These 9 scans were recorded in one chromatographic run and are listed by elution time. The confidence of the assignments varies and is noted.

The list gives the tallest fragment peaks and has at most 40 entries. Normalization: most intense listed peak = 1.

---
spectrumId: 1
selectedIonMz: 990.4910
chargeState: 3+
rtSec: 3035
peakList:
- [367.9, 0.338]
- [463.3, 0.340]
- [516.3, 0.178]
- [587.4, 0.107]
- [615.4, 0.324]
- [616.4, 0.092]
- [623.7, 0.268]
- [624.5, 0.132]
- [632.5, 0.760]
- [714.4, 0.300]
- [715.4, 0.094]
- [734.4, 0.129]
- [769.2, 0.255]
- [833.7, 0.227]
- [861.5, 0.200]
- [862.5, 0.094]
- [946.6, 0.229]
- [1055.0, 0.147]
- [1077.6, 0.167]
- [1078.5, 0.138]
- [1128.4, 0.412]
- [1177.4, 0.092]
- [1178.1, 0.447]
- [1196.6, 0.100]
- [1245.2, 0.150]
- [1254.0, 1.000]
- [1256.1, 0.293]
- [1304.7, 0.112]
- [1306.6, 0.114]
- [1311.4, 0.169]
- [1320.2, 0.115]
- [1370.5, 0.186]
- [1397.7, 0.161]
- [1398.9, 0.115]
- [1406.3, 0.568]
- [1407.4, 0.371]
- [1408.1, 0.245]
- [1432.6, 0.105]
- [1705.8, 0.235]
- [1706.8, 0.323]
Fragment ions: y2+ +SK(tmt) at 463.3 | y4+ +RD at 734.4 | y4++ at 367.9 | y9++ at 632.5 | y12++ +SAD at 769.2 | y13++ +E at 833.7 | y15++ +PE at 946.6 | y18++ +FES at 1128.4 | y19++ +V at 1177.4 | b3+ +(tmt)-TQG at 516.3 | b4+ +V at 615.4 | b5+ +V at 714.4 | b6+ +F at 861.5 | b8+ +ES at 1077.6 | b14+ at 1705.8 | b20++ at 1196.6 | b21++ +D at 1254.0 | a4+ at 587.4 | b11+ or y11-NH3+ at 1432.6 | b4+ iso1 at 616.4 | b5+ iso1 at 715.4 | b6+ iso1 at 862.5 | b8+ iso1 at 1078.5
Shortlist:
1) (tmt)-TQGVVFESPEESADQSQADRDSK(tmt) as its M+1 isotope (confidence 0.50)
2) (tmt)-TQGVVFESPEESADQSQ(deam)ADRDSK(tmt) (confidence 0.25)
3) (tmt)-TQGVVFESPEESADQ(deam)SQADRDSK(tmt) (confidence 0.20)
Protein match: 5' exonuclease Apollo (DCLRE1B, Q9H816)

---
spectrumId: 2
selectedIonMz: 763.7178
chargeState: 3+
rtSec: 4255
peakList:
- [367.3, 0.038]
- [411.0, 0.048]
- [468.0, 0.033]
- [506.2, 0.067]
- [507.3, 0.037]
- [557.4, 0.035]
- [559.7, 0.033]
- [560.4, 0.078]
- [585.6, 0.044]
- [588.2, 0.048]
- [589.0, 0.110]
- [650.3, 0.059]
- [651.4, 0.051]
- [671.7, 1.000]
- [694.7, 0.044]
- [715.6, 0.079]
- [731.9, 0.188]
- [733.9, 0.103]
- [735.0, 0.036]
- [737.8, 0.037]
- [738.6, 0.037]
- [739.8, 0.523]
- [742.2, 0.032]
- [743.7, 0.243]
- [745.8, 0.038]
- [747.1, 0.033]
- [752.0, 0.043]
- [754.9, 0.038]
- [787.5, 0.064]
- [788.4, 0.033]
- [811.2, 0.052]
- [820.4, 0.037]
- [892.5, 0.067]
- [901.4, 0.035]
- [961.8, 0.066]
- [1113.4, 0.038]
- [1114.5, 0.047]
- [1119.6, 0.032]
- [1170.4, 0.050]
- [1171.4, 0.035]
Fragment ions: y4+ at 506.2 | y6+ +GS at 650.3 | y11++ at 585.6 | y14++ +LGQ at 733.9 | b1+ +(tmt)-H at 367.3 | b6+ at 820.4 | b10++ at 588.2 | b13++ +PDS at 737.8
Shortlist:
1) (tmt)-HPGLGELGQGPDSYGSPSFR as its M+2 isotope (confidence 0.80)

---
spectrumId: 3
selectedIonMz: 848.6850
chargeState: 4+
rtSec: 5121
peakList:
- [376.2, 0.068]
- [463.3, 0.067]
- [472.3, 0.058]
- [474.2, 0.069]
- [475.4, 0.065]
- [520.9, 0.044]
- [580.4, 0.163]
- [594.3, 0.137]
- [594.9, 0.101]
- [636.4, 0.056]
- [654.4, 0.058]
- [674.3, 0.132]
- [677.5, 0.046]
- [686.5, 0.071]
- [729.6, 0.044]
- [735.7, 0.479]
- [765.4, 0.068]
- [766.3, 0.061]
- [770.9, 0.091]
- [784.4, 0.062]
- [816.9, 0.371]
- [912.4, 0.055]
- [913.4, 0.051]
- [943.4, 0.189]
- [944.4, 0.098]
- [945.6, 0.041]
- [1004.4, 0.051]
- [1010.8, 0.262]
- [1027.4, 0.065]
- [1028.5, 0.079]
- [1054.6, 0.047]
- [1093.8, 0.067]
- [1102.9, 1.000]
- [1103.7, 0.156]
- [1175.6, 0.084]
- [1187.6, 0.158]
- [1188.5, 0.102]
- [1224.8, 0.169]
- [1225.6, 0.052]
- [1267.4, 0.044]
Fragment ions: y1+ +K(tmt) at 376.2 | y18++ at 1010.8 | y18+++ at 674.3 | y20++ +PS at 1102.9 | y20+++ at 735.7 | y22++ +PF at 1224.8 | y22+++ at 816.9 | b6+ at 943.4 | b6++ at 472.3 | b7++ +P at 520.9 | b8+ +F at 1187.6 | b8++ at 594.3 | b10++ +PS at 686.5 | b15++ at 912.4 | b22++ at 1267.4 | b5-H2O+ at 765.4 | b6+ iso1 at 944.4 | b8+ iso1 at 1188.5
Shortlist:
1) (tmt)-HISESC(cam)PFPSPGGQLAEVHSVSPEQGAK(tmt) as its M+1 isotope (confidence 0.90)
Molecular formula: C142[13C]8H234N38[15N]2O47S
Calculated mass: 3389.7080 Da
Share of listed intensity explained: 69%
Protein match: Probable ATP-dependent RNA helicase DDX59 (DDX59, Q5T1V6)

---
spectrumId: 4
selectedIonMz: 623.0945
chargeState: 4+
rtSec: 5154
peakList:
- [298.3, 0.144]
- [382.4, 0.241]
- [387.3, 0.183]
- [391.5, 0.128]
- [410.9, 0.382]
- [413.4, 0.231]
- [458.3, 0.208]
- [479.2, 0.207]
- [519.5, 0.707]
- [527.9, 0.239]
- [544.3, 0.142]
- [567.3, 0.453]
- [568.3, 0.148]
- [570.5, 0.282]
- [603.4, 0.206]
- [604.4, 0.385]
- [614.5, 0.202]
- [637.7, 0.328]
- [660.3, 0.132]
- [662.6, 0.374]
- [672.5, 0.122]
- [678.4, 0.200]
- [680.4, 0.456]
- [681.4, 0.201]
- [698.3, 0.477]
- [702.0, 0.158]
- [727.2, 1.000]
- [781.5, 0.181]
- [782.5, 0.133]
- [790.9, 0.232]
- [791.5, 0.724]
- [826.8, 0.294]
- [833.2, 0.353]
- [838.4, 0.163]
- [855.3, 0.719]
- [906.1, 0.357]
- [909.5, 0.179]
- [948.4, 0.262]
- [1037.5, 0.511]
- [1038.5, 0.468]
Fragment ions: y3+ +VIR at 387.3 | y4+ +A at 458.3 | y5++ +H at 298.3 | y7++ +TE at 413.4 | y9+ +PD at 1037.5 | y9++ at 519.5 | y10++ +K(tmt) at 698.3 | y11++ +W at 790.9 | y11+++ at 527.9 | y12++ +A at 826.8 | y13++ +G at 855.3 | y13+++ at 570.5 | y14+++ +T at 604.4 | b3+ +(tmt)-SSY at 567.3 | b4+ +L at 680.4 | b5+ +T at 781.5 | b6+ +G at 838.4 | b7+ +A at 909.5 | b9++ +WK(tmt) at 727.2 | b11++ +PD at 833.2 | b13++ +TE at 948.4 | b14+++ +H at 678.4 | b15+++ +A at 702.0 | b3+ iso1 at 568.3 | b4+ iso1 at 681.4
Shortlist:
1) (tmt)-SSYLTGAWK(tmt)PDTEHAVIR (confidence 0.99)
Molecular formula: C107[13C]8H179N27[15N]2O32
Calculated mass: 2488.3480 Da
Share of listed intensity explained: 67%
Protein match: Adenosine deaminase (ADA, P00813)

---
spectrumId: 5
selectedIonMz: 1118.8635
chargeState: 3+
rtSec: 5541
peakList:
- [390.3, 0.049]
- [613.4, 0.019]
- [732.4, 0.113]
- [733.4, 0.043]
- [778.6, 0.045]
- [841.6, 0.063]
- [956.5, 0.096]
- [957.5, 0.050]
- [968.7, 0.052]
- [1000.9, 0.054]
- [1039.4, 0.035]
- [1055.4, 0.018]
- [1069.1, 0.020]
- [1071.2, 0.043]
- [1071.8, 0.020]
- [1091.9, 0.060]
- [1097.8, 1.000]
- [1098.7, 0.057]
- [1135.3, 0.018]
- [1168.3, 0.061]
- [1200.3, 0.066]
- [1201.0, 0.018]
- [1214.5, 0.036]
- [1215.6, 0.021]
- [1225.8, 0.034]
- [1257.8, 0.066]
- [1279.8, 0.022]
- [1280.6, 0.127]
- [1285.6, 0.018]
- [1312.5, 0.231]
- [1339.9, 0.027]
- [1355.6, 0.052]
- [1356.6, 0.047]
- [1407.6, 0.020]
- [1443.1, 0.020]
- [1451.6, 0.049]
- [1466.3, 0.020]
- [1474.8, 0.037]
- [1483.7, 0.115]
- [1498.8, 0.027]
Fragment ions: y4+ at 390.3 | y8+ at 732.4 | y15+ at 1355.6 | y23++ at 1071.2 | y25++ +EE at 1200.3 | b4+ at 613.4 | b6+ +LD at 841.6 | b7+ +D at 956.5 | b9+ +EE at 1214.5 | b10+ +A at 1285.6 | b13++ +GGR at 778.6 | b24++ at 1312.5 | y8+ iso1 at 733.4 | b7+ iso1 at 957.5 | b9+ iso1 at 1215.6 | y15+ iso1 at 1356.6
Shortlist:
1) (tmt)-LQAALDDEEAGGRPAM(ox)EPGN(-nh3)GSLDLGGDSAGR (confidence 0.35)

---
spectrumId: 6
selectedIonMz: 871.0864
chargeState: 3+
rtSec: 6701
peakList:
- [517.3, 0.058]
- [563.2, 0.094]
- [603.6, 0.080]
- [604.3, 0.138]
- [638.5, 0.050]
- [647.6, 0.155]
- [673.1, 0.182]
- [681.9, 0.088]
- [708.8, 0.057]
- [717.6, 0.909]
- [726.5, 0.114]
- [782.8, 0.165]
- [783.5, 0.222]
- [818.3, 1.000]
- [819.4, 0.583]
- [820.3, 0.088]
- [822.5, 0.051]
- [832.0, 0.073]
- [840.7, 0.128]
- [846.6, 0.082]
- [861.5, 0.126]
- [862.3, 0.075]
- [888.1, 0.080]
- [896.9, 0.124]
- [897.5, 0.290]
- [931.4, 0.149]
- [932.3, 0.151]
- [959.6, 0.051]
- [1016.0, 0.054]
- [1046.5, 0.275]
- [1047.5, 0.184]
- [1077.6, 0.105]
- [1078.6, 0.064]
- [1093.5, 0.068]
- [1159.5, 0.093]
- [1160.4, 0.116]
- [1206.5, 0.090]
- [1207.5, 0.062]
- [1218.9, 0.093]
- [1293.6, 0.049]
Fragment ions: y4+ at 563.2 | y7+ +PSA at 818.3 | y8+ +L at 931.4 | y9+ +D at 1046.5 | y10+ +L at 1159.5 | y17++ at 932.3 | b3+ +(tmt)-DAT at 517.3 | b4+ +S at 604.3 | b7+ +GSL at 861.5 | b9+ +SE at 1077.6 | b10+ +E at 1206.5 | b11+ +S at 1293.6 | b11++ at 647.6 | b13++ +SA at 726.5 | b14++ +L at 782.8 | b15++ +D at 840.7 | b16++ +L at 896.9 | b22++ at 1218.9 | b11-H2O++ at 638.5 | b12-H2O++ at 681.9 | b13-H2O++ at 717.6 | b16-H2O++ at 888.1 | y7+ iso1 at 819.4 | b7+ iso1 at 862.3 | b9+ iso1 at 1078.6 | b10+ iso1 at 1207.5
Shortlist:
1) (tmt)-DATSGSLSEESSALDLPSAC(cam)DIR as its M+1 isotope (confidence 0.99)
Molecular formula: C103[13C]4H177N28[15N]O44S
Calculated mass: 2609.2329 Da
Share of listed intensity explained: 76%
Protein match: Shieldin complex subunit 1 (SHLD1, Q8IYI0)

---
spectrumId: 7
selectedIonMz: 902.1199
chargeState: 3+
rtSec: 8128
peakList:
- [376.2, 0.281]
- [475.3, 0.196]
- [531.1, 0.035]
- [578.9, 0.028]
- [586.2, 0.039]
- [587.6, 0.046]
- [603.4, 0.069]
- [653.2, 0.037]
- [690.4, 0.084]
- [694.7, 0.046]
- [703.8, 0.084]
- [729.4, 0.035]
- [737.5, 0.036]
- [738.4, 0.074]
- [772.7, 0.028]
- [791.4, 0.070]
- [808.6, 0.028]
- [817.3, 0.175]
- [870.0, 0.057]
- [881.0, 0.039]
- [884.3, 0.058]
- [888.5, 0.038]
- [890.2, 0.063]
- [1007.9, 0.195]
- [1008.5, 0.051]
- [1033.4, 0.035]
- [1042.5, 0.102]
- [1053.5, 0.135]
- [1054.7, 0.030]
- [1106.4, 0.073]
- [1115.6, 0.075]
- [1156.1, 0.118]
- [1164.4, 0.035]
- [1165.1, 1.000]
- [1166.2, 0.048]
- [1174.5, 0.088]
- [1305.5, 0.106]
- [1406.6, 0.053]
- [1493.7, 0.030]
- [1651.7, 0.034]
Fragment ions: y1+ +K(tmt) at 376.2 | y2+ +V at 475.3 | y3+ +Q at 603.4 | y4+ +S at 690.4 | y5+ +T at 791.4 | y7+ +FD at 1053.5 | b9+ at 1174.5 | b10+ +M at 1305.5 | b10++ at 653.2 | b11+ +T at 1406.6 | b11++ at 703.8 | b12+ +S at 1493.7 | b14+ +SA at 1651.7 | b17++ +FDT at 1007.9 | b20++ +SQV at 1165.1 | y3-NH3+ at 586.2 | y6-H2O+ at 888.5 | b11-H2O++ at 694.7 | b12-H2O++ at 738.4 | b14-H2O++ at 817.3 | b18-H2O++ at 1042.5 | b20-H2O++ at 1156.1 | a8+ at 1033.4
Shortlist:
1) (tmt)-DLN(deam)SQADSLMTSSAFDTSQVK(tmt) (confidence 0.65)
2) (tmt)-DLNSQ(deam)ADSLMTSSAFDTSQVK(tmt) (confidence 0.20)
Protein match: Spectrin alpha chain, non-erythrocytic 1 (SPTAN1, Q13813)

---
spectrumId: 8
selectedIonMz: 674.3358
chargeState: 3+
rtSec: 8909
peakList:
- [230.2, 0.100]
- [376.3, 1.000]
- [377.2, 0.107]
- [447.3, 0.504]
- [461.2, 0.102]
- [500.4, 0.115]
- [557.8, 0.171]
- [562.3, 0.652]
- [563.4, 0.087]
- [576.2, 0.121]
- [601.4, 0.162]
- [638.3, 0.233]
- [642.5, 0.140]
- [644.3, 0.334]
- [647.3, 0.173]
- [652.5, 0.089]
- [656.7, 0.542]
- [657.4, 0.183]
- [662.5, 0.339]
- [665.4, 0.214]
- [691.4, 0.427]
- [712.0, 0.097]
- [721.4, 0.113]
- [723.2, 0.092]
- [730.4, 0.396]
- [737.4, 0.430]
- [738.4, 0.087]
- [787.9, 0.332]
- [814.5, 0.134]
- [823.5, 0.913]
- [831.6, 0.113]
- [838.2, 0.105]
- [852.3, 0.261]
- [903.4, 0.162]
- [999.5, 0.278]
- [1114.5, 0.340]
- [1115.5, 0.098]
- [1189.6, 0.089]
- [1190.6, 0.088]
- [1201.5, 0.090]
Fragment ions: y1+ +K(tmt) at 376.3 | y2+ +A at 447.3 | y3+ +D at 562.3 | y4+ +E at 691.4 | b4+ at 638.3 | b5+ +V at 737.4 | b6+ +D at 852.3 | b7+ +F at 999.5 | b7++ at 500.4 | b8+ +N(deam) at 1114.5 | b8++ at 557.8 | b9+ +S at 1201.5 | b9++ at 601.4 | b11++ +EE at 730.4 | b12++ +D at 787.9 | b13++ +A at 823.5 | y8-H2O++ at 576.2 | b11-H2O++ at 721.4 | b13-H2O++ at 814.5 | y1+ iso1 at 377.2 | y3+ iso1 at 563.4 | b5+ iso1 at 738.4 | b8+ iso1 at 1115.5
Shortlist:
1) (tmt)-GFGFVDFN(deam)SEEDAK(tmt) (confidence 0.99)
Molecular formula: C86[13C]8H135N17[15N]2O30
Calculated mass: 2019.9831 Da
Share of listed intensity explained: 70%
Protein match: Nucleolin (NCL, P19338)

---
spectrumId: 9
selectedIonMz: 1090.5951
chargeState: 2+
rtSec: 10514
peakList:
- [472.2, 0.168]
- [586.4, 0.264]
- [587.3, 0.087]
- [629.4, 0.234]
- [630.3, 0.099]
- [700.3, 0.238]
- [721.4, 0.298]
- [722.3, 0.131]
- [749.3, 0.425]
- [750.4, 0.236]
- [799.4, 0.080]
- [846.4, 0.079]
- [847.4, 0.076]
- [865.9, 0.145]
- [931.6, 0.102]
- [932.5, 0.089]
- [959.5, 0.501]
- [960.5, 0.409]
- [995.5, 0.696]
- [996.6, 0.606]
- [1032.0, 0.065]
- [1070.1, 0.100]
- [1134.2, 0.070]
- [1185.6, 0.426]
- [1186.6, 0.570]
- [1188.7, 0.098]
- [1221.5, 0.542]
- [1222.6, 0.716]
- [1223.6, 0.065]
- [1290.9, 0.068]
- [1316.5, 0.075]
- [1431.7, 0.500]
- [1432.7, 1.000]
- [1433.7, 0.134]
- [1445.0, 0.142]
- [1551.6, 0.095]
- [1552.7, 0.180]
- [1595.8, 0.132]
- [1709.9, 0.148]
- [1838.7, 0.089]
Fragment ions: y5+ at 629.4 | y9+ at 995.5 | y11+ +PE at 1221.5 | y13+ +PI at 1431.7 | b2+ +(tmt)-LE at 472.2 | b3+ +N at 586.4 | b4+ +Y at 749.3 | b5+ +P at 846.4 | b6+ +I at 959.5 | b8+ +PE at 1185.6 | b12+ at 1551.6 | a4+ at 721.4 | a6+ at 931.6 | b3+ iso1 at 587.3 | y5+ iso1 at 630.3 | b4+ iso1 at 750.4
Shortlist:
1) (tmt)-LENYPIPEPGPN(deam)EVLLR (confidence 0.90)
Molecular formula: C97[13C]4H159N22[15N]O30
Calculated mass: 2179.1728 Da
Share of listed intensity explained: 47%
Protein match: Sorbitol dehydrogenase (SORD, Q00796)

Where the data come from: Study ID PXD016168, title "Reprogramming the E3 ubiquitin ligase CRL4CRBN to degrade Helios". Sample from Homo sapiens. Urea lysis, reduction/alkylation, methanol/chloroform precipitation, LysC/trypsin digestion, TMT 11-plex labelling, high-pH reversed-phase fractionation into 24 pooled fractions; nanoLC 190 min gradient on Orbitrap Fusion Lumos. Conditions of this sample: run type: fraction series; strain: Jurkat; material: cells; health: T-cell acute lymphoblastic leukemia cell line; time: 4 hours; tmt channels: vehicle (DMSO) x3, ALV1 1 µM, ALV2 1 µM; fraction: 6. Digest: trypsin. Fragment spectra were generated by CID and measured on Orbitrap Fusion Lumos. Fragment m/z values are accurate only to about 0.5.